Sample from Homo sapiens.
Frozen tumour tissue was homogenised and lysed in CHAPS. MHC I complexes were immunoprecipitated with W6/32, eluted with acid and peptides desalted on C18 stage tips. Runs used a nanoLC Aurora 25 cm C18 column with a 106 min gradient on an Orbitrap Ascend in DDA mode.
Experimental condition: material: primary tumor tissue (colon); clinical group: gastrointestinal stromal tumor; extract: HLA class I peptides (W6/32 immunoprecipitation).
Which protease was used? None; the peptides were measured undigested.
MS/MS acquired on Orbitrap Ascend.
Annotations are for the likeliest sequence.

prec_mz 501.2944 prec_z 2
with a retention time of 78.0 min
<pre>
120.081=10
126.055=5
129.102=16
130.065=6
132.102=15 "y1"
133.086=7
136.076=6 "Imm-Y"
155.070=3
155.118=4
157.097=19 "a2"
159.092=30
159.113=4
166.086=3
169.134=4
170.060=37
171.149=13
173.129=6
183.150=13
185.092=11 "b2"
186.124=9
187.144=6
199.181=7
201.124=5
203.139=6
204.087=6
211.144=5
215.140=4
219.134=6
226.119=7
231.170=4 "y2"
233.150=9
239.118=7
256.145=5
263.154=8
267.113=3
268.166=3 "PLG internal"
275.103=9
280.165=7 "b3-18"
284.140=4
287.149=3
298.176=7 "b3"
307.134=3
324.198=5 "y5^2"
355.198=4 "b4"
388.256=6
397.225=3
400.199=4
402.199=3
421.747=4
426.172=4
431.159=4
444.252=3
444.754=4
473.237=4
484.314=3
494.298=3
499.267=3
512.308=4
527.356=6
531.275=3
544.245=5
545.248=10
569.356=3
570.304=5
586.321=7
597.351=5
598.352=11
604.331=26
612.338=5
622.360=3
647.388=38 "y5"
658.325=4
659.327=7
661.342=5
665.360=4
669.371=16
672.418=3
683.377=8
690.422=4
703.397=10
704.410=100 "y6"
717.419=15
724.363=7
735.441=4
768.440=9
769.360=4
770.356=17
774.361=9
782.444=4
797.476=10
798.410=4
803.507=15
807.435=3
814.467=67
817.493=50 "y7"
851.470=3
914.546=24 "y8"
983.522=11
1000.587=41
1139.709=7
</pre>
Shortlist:
  SPLGPYRVL, probability 0.99
Modified residues: none | Formula: C47H76N12O12 | Theoretical neutral mass: 1000.5706 Da | Intensity explained: 29% | Cleavages seen: 6 of 8 | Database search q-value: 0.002 | Source protein: Paraneoplastic antigen-like protein 8A (PNMA8A, Q86V59) | Location: 48-56 | Protein's organism: Homo sapiens | Stretches of unproven order: P5-R7
Likely interfering peptide: WPLSEGKAL [z=2] - y2 203.139, b2 284.140, y4 388.256, b3 397.225, y6 604.331, y7 717.419, y8 814.467